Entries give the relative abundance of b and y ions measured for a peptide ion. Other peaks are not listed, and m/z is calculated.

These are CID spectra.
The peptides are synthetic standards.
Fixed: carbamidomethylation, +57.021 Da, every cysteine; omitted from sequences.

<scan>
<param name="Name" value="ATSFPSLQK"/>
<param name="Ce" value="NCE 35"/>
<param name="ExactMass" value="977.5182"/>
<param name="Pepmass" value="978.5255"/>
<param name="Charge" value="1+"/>
<mz>388.255 475.287 504.245 572.340 591.277 704.361 719.409 806.441 832.420 907.488</mz>
<relInt>6 5 1 100 3 6 21 24 6 3</relInt>
<label>"y3" "y4" "b5" "y5" "b6" "b7" "y6" "y7" "b8" "y8"</label>
</scan>

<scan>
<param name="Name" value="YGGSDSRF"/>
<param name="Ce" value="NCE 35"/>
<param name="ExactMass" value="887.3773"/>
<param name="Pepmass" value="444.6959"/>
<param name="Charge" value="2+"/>
<mz>166.086 221.092 278.114 306.143 322.187 334.654 362.156 363.164 365.146 409.219 480.173 524.246 567.205 611.278 668.300 723.306 725.321</mz>
<relInt>16 54 16 2 10 4 11 14 10 51 24 33 1 22 100 10 63</relInt>
<label>"y1" "b2" "b3" "y5 2+" "y2" "y6 2+" "b7 2+" "y7 2+" "b4" "y3" "b5" "y4" "b6" "y5" "y6" "b7" "y7"</label>
</scan>

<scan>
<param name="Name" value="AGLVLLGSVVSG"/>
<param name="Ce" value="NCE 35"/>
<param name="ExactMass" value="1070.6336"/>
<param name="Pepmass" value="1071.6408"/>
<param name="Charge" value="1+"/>
<mz>454.302 505.262 567.386 618.346 624.408 711.440 731.430 810.508 830.498 909.577 996.609</mz>
<relInt>3 1 10 6 10 12 8 54 1 100 77</relInt>
<label>"b5" "y6" "b6" "y7" "b7" "b8" "y8" "b9" "y9" "b10" "b11"</label>
</scan>

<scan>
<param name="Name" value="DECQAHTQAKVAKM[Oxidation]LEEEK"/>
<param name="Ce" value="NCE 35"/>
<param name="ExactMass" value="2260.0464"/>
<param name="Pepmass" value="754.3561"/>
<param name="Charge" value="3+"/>
<mz>245.077 276.155 405.198 461.731 497.250 533.166 534.241 546.784 585.254 604.203 610.831 634.788 646.350 647.325 670.307 710.379 741.262 760.903 794.360 807.872 829.433 842.310 864.951 922.455 928.935 970.368 993.492 1008.996 1041.405 1057.978 1092.561 1169.500 1339.606</mz>
<relInt>7 16 16 7 7 7 9 7 5 19 7 21 16 26 42 84 16 5 19 9 58 12 44 33 74 12 100 40 23 37 16 9 5</relInt>
<label>"b2" "y2" "y3" "y7 2+" "y8 2+" "b4" "y4" "y9 2+" "b10 2+" "b5" "y10 2+" "b11 2+" "y11 2+" "y5" "b12 2+" "y12 2+" "b6" "y13 2+" "y6" "b14 2+" "y14 2+" "b7" "y15 2+" "y7" "b16 2+" "b8" "y8" "y17 2+" "b9" "b18 2+" "y9" "b10" "b12"</label>
</scan>

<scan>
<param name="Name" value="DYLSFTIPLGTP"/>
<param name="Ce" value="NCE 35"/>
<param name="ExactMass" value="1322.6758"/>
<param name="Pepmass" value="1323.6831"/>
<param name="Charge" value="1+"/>
<mz>484.277 597.361 698.408 727.330 840.414 845.477 932.509 937.467 1050.551 1107.572 1208.656</mz>
<relInt>41 4 2 5 35 1 2 1 6 9 100</relInt>
<label>"y5" "y6" "y7" "b6" "b7" "y8" "y9" "b8" "b9" "b10" "y11"</label>
</scan>

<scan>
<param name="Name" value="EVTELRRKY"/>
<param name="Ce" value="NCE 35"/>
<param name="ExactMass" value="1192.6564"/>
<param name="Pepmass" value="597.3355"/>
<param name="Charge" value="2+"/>
<mz>310.176 311.693 368.235 442.751 466.277 483.280 506.799 532.814 572.293 728.394 884.495</mz>
<relInt>3 2 8 13 3 1 100 17 1 2 3</relInt>
<label>"y2" "y4 2+" "y5 2+" "b7 2+" "y3" "y7 2+" "b8 2+" "y8 2+" "b5" "b6" "b7"</label>
</scan>